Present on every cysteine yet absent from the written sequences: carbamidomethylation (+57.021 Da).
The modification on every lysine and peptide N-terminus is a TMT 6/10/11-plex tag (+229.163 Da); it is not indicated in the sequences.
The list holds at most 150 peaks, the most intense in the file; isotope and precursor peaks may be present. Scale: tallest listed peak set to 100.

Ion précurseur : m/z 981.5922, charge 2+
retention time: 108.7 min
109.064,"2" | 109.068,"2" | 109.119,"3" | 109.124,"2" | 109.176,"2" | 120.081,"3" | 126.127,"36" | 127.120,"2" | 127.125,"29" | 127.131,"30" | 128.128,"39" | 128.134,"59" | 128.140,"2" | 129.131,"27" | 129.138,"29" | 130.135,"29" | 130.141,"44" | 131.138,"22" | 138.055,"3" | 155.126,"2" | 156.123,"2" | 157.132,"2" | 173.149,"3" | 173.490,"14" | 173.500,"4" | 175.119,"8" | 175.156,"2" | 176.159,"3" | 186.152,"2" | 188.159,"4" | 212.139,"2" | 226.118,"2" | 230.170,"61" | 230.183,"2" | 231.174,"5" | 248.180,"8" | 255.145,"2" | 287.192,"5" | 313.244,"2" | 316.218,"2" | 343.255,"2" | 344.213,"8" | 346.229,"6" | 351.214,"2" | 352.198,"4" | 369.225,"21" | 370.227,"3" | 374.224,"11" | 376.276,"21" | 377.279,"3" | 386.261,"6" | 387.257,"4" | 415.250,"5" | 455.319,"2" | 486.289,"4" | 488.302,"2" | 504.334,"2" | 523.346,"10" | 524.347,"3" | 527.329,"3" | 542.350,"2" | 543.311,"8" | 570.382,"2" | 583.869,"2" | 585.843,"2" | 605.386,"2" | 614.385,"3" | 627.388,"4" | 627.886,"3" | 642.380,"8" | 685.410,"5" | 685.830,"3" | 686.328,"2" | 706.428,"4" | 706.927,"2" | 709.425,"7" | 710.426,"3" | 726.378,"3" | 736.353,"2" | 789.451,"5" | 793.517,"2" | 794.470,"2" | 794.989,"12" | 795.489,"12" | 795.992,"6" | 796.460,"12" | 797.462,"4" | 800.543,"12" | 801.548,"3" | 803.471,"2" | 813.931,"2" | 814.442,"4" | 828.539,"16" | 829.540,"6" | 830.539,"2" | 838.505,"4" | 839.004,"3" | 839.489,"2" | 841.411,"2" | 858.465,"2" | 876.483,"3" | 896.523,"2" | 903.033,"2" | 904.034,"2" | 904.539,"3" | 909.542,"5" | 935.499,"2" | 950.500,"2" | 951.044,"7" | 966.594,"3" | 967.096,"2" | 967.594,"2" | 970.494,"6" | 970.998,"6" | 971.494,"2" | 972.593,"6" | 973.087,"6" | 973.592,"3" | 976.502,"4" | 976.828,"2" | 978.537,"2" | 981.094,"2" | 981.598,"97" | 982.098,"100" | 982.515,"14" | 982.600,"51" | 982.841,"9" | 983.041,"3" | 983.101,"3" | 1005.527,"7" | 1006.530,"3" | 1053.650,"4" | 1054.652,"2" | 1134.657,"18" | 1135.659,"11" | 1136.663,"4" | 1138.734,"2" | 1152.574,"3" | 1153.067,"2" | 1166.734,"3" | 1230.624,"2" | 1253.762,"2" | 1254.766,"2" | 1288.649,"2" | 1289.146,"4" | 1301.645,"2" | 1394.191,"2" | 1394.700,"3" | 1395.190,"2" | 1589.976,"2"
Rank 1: GSPKPQISWFK
ID confidence: high, 99%
Theoretical neutral mass: 1961.1707 Da
Matched intensity: 74%
Bonds covered: 8 of 10
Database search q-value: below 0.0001
Peak annotations:
120.08 imm F
126.13 reporter
127.12 reporter
127.13 reporter
127.13 reporter
128.13 reporter
128.13 reporter
128.14 reporter
129.13 reporter
129.14 reporter
130.14 reporter
130.14 reporter
131.14 reporter
230.17 cleaved tag
231.17 cleaved tag 13C
287.19 b(1)
346.23 a(2)
374.22 b(2)
376.28 y(1)
377.28 y(1) 13C
523.35 y(2)
524.35 y(2) 13C
527.33 b(6)++
542.35 int(SPK)
583.87 b(7)++
627.39 b(8)++
627.89 b(8)++ 13C
709.43 y(3)
710.43 y(3) 13C
793.52 int(PKPQI)
794.99 y(9)++
795.49 y(9)++ 13C
795.99 y(9)++ 13C2
796.46 y(4)
797.46 y(4) 13C
800.54 a(4)
801.55 a(4) 13C
828.54 b(4)
829.54 b(4) 13C
830.54 b(4) 13C2
838.51 y(10)++
839.00 y(10)++ 13C
909.54 y(5)
972.59 precursor-H2O++
973.09 precursor-H2O++ 13C
973.59 precursor-H2O++ 13C2
981.60 precursor++
982.10 precursor++ 13C
982.60 precursor++ 13C2
983.10 precursor++ 13C3
1053.65 b(6)
1054.65 b(6) 13C
1134.66 y(7)
1135.66 y(7) 13C
1136.66 y(7) 13C2
1138.73 a(7)
1166.73 b(7)
1253.76 b(8)
1254.77 b(8) 13C
Another precursor seems to contribute: LGAVDESLSEETQK (2+), giving y(2) 504.33, b(4) 570.38, y(3) 605.39, b(5) 685.41, y(6) 950.50, y(10) 1394.70

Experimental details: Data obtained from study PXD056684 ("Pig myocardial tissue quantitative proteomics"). Derived from Sus scrofa domesticus. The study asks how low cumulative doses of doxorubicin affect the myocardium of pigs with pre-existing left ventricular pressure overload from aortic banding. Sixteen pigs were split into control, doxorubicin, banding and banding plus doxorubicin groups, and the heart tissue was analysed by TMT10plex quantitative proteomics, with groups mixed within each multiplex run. Sample conditions: strain: Large White; material: myocardial tissue. Digestion was done with trypsin. Spectra were acquired by HCD fragmentation; the instrument was Orbitrap Fusion.